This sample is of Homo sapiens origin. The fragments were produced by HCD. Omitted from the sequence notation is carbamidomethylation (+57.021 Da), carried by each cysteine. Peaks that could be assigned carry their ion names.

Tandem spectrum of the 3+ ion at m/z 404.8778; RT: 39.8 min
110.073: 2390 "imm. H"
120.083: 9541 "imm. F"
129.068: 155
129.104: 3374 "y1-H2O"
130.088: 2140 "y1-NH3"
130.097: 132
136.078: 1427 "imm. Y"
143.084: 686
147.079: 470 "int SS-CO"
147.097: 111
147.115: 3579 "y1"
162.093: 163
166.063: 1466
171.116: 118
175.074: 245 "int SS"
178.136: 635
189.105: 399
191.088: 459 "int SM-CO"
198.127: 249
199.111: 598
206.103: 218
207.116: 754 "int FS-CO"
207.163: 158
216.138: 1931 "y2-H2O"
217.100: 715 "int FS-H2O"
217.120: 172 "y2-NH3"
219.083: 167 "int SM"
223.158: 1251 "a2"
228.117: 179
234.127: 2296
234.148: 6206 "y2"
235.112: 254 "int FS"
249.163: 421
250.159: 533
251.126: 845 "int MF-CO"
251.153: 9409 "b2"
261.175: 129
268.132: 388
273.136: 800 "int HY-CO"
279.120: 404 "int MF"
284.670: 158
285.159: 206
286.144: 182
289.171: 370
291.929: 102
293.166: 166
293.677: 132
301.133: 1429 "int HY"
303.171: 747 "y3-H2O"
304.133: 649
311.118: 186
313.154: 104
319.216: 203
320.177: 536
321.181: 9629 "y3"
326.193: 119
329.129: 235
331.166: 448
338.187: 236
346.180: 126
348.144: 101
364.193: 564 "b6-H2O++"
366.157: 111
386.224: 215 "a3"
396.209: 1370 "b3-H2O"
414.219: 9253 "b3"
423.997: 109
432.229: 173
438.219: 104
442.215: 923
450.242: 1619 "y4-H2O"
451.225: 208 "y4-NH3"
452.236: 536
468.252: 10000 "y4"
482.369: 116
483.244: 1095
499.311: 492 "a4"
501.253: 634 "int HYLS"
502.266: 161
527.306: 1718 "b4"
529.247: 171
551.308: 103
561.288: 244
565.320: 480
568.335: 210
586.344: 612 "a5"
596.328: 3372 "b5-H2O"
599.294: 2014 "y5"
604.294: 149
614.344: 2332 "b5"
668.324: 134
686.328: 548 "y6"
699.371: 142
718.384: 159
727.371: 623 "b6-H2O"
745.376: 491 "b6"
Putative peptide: LHYLSMFSSK
Confidence: confident
Next best: n/a
Modifications: none
Molecular formula: C56H85N13O15S
Monoisotopic mass: 1211.6009 Da
Error: +8.8 ppm
Explained intensity: 84%
Bond coverage: 8 of 9
Species: Homo sapiens
Neutral mass: 1211.612 Da
Residues the ladder does not order: L1-H2